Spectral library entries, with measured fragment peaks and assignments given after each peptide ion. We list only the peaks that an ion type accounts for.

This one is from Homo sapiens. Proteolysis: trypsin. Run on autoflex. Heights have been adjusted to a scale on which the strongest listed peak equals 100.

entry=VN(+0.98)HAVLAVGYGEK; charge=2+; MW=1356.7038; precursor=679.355
324.163	30 (a3)
352.161	35 (b3)
405.191	16 (b4-H2O)
423.193	16 (b4)
496.242	28 (y4)
522.266	47 (b5)
553.261	48 (y5)
572.308	28 (y11^2)
620.823	14 (y12-H2O^2)
621.326	17 (y12-H2O^2 M+1)
629.820	61 (y12^2)
652.323	28 (y6)
670.354	95 (precursor-H2O^2)
670.857	97 (precursor-NH3^2)
706.384	50 (b7)
723.369	70 (y7)
836.448	86 (y8)
935.518	51 (y9)
1006.559	82 (y10)
1007.561	100 (y10 M+1)
1025.534	14 (b10)
How sure: secure